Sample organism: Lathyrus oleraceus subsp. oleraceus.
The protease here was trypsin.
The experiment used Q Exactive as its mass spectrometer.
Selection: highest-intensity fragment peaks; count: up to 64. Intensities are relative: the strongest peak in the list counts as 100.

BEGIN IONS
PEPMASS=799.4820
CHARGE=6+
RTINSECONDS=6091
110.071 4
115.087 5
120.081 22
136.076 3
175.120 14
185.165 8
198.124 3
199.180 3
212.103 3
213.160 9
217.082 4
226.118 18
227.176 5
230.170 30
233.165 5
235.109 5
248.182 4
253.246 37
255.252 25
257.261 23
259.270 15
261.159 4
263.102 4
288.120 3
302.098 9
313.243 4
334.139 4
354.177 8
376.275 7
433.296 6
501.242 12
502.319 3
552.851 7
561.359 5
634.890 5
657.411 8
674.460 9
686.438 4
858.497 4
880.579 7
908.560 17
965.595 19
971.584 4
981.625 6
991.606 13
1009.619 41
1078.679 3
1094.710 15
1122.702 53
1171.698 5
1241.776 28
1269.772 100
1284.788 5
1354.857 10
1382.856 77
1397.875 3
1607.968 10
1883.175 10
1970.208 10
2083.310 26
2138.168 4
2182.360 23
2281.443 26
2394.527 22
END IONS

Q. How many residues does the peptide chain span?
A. 35 residues long.

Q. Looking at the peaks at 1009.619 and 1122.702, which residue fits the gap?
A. gap=113.083; residue=leucine or isoleucine (L/I); residue mass=113.084

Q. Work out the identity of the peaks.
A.
* 110.071 = imm(H)
* 120.081 = imm(F)
* 175.120 = y1
* 185.165 = LV-28 internal
* 198.124 = PQ-28 internal
* 199.180 = IL-28 internal
* 212.103 = PN internal
* 213.160 = LV internal
* 217.082 = TD internal
* 226.118 = PQ internal
* 227.176 = IL internal
* 230.170 = intact tag
* 233.165 = IF-28 internal
* 235.109 = DF-28 internal
* 261.159 = IF internal
* 263.102 = DF internal
* 288.120 = TDA internal
* 302.098 = DAD internal
* 334.139 = ADF internal
* 354.177 = PQQ internal
* 501.242 = y4
* 502.319 = SGK(+229.16) internal
* 552.851 = b6-18^2
* 657.411 = y14^3
* 674.460 = b2
* 858.497 = y5
* 971.584 = y6
* 981.625 = a5
* 991.606 = b5-18
* 1009.619 = b5
* 1094.710 = a6
* 1122.702 = b6
* 1171.698 = y8
* 1241.776 = a7
* 1269.772 = b7
* 1284.788 = y9
* 1354.857 = a8
* 1382.856 = b8
* 1397.875 = y10
* 1607.968 = b10
* 1883.175 = y13
* 1970.208 = y14
* 2083.310 = y15
* 2138.168 = b15
* 2182.360 = y16
* 2281.443 = y17
* 2394.527 = y18

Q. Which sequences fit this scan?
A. (+229.16)-SK(+229.16)PHTIFLPQQTDADFILVVLSGK(+229.16)AILTVLK(+229.16)PNDR
How sure: 99%

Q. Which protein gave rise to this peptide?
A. Cupin type-1 domain-containing protein (KIW84_050650, A0A9D5AEW2, Pisum sativum), residues 80 to 114 (other genes whose proteins hold it: 2).

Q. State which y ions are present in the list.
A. y1, y4, y5, y6, y8, y9, y10, y13, y14, y15, y16, y17 and y18.

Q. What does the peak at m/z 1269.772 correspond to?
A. m/z 1269.772 is labelled b7, which refers to the first 7 residues (SKPHTIF), charge 1+.